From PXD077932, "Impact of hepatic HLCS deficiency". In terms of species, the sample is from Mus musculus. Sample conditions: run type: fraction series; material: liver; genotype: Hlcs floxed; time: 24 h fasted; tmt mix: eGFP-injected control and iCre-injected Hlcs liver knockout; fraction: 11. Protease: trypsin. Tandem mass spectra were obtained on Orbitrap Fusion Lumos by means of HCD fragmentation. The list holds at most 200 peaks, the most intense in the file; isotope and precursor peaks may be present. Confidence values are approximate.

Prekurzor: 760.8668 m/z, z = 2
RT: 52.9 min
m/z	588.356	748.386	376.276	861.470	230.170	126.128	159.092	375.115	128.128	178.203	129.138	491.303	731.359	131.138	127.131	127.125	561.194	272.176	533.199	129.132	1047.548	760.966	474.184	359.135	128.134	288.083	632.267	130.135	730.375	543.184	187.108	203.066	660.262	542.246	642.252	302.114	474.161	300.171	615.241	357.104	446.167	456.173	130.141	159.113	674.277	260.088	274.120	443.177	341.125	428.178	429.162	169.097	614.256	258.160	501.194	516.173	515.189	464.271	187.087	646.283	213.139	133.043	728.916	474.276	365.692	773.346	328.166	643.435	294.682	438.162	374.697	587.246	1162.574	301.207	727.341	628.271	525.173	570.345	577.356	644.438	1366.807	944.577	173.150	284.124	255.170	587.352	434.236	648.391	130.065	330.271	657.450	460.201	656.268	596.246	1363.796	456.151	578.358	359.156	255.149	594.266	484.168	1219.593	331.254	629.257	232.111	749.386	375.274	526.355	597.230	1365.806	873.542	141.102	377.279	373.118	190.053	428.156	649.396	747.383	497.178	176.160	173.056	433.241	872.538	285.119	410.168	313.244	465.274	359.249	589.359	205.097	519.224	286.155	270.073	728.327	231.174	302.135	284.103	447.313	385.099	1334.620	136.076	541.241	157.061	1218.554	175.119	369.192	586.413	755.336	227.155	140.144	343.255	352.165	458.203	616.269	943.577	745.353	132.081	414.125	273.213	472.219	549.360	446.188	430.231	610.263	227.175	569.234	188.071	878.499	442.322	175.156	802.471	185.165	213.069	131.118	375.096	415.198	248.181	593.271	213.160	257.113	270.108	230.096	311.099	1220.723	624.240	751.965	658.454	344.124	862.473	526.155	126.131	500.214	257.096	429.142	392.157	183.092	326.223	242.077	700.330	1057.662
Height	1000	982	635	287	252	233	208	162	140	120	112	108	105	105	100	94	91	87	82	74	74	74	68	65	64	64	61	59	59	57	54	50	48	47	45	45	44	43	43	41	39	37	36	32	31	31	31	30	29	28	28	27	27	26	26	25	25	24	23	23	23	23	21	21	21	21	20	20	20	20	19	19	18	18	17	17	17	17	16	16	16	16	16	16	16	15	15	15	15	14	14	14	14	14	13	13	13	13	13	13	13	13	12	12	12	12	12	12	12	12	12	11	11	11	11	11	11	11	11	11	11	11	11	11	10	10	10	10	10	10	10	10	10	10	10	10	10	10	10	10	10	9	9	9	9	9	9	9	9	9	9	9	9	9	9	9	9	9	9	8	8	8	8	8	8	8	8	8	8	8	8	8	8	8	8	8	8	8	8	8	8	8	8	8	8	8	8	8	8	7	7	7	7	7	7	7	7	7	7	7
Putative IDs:
- VSDGDWIC[+57.0215]PDK[+229.1629] (0.99)
Mods: carbamidomethylation on C8 and a TMT 6/10/11-plex tag on K11
Chemical formula: C63[13C]4H102N15[15N]O22S
Theoretical neutral mass: 1519.7180 Da
Explained intensity: 73%
Cleavages seen: 9 of 10
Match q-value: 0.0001
Taxon: Mus musculus
Observed mass: 1519.719 Da
Assigned peaks: 376.28: y1 | 491.30: y2 | 588.36: y3 | 748.39: y4 | 861.47: y5 | 1047.55: y6 | 1162.57: y7 | 1219.59: y8 | 1334.62: y9 | 187.11: b2 | 302.14: b3 | 359.16: b4 | 474.18: b5 | 660.26: b6 | 773.35: b7 | 359.25: y1-NH3 | 474.28: y2-NH3 | 570.35: y3-H2O | 730.38: y4-H2O | 731.36: y4-NH3 | 169.10: b2-H2O | 284.12: b3-H2O | 456.17: b5-H2O | 642.25: b6-H2O | 755.34: b7-H2O | 159.11: a2 | 446.19: a5 | 632.27: a6 | 745.35: a7 | 173.06: DG internal | 203.07: SD internal | 242.08: SDG-H2O internal | 260.09: SDG internal | 272.18: WI-CO internal | 274.12: IC[+57.0215] internal | 288.08: DGD internal | 300.17: WI internal | 302.11: DW internal | 359.14: GDW internal | 373.12: C[+57.0215]PD internal | 375.12: SDGD internal | 415.20: DWI internal | 460.20: WIC[+57.0215] internal | 472.22: GDWI internal | 474.16: DGDW internal | 133.04: immonium C(cam) | 159.09: immonium W | 230.17: intact tag | 126.13: reporter | 126.13: reporter | 127.13: reporter | 127.13: reporter | 128.13: reporter | 128.13: reporter | 129.13: reporter | 129.14: reporter | 130.14: reporter | 130.14: reporter | 131.14: reporter | 231.17: intact tag isotope | 377.28: y1 isotope | 589.36: y3 isotope | 749.39: y4 isotope | 862.47: y5 isotope